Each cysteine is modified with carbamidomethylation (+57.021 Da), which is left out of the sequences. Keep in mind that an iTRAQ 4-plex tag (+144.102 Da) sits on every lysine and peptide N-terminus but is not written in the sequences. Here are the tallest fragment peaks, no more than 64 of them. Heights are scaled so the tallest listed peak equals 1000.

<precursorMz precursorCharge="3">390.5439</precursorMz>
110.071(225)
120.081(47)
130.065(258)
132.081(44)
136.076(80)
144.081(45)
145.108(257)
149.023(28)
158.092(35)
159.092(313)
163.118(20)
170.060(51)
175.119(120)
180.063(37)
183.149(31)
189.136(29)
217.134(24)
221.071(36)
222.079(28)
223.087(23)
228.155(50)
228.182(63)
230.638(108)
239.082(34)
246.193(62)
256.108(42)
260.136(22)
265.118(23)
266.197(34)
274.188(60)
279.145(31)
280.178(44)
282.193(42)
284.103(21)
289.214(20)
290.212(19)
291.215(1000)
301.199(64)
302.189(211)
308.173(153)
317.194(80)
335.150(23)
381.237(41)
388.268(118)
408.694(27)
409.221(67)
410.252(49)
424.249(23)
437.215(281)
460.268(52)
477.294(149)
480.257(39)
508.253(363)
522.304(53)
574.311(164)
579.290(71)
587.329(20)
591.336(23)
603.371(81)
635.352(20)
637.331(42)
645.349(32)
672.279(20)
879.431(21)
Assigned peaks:
291.215: y1
477.294: y2
591.336: y3
308.173: b1
437.215: b2
508.253: b3
579.290: b4
274.188: y1-NH3
460.268: y2-NH3
230.638: y2-NH3(2+)
574.311: y3-NH3
645.349: y4-NH3
280.178: a1
409.221: a2
480.257: a3
136.076: Imm-Y
159.092: Imm-W
145.108: tag ion
Top candidate: YEAANWK (very strong, 99%)
Mods: only the fixed ones; Calculated mass: 1168.6120 Da; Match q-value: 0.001; Source protein: Proteasome subunit alpha type-6 (Psma6, Q9QUM9); Residues: 96-102; Taxon: Mus musculus; Order not shown by the fragments: none

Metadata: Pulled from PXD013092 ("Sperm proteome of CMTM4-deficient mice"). Organism: Mus musculus. Recorded for this sample: material: sperm; itraq mix: Cmtm4 knockout and wild type. Proteins were subjected to digestion with trypsin. Measurements were performed with Q Exactive as the instrument.